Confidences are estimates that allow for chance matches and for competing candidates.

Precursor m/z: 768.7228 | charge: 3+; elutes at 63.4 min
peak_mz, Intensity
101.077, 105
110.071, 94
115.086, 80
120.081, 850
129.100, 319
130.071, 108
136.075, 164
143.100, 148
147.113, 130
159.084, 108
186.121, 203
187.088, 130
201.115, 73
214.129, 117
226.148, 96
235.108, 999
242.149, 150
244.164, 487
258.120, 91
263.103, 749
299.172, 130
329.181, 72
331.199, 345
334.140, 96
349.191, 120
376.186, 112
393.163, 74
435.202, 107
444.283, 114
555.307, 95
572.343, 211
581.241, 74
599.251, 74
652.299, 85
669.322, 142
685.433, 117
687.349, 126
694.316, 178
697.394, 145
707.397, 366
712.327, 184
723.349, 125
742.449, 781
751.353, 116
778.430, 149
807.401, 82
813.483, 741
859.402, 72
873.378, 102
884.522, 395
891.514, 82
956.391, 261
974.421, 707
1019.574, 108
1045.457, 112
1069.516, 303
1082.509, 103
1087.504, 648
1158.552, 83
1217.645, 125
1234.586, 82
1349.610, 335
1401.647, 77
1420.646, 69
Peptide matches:
#1 DFLGDTHSTIFDAAAGIQLSPK [near certain]
Modified residues: none
Elemental formula: C103H158N26O34
Calculated monoisotopic mass: 2303.1434 Da
Error: +1.4 ppm
Bond coverage: 16 of 21
Peak labels: imm H 110.071; imm F 120.081; y1 147.113; y4-NH3++ 214.129; a2 235.108; internal IQ 242.149; y2 244.164; b2 263.103; internal GIQ 299.172; internal QLS 329.181; y3 331.199; internal FDA 334.140; b3 376.186; y4 444.283; y5-NH3 555.307; y5 572.343; y6 685.433; y14-H2O++ 707.397; y7 742.449; y8 813.483; b8 873.378; y9 884.522; b9 974.421; b10 1087.504; y12 1217.645; b11 1234.586; b12 1349.610; b13 1420.646

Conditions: Proteins were subjected to digestion with trypsin.